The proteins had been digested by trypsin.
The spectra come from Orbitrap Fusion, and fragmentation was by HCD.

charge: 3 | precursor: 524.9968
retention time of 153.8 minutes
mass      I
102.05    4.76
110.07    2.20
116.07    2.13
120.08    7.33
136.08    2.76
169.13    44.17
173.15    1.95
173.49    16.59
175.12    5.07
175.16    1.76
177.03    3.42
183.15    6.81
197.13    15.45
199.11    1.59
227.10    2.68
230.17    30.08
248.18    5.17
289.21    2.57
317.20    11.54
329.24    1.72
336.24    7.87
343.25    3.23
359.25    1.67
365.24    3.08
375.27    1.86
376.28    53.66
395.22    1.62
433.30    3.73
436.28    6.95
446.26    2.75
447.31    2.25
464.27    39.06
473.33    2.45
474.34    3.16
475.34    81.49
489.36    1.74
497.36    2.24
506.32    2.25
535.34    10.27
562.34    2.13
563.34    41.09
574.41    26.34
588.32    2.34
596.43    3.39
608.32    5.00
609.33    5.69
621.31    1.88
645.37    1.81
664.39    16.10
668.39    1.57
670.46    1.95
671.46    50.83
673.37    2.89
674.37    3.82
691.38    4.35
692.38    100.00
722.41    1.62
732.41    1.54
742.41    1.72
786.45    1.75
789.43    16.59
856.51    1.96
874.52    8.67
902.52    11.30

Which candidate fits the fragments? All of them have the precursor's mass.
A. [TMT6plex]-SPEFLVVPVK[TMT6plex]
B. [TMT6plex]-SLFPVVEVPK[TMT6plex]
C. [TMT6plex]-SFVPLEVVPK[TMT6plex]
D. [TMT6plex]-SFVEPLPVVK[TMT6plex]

D

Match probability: 99%
Identified fragments: 692.38 b4 | 475.34 y2 | 376.28 y1 | 671.46 y4 | 169.13 internal-PV-CO | 563.34 b3 | 464.27 b2 | 230.17 intact tag | 574.41 y3 | 789.43 b5 | 664.39 a4 | 197.13 internal-PV | 317.20 b1 | 902.52 b6 | 535.34 a3 | 874.52 a6 | 336.24 y4++ | 120.08 F immonium | 436.28 a2 | 102.05 E immonium | 674.37 b4-H2O | 446.26 b2-H2O | 227.10 internal-EP | 289.21 a1 | 359.25 y1-NH3 | 199.11 internal-EP-CO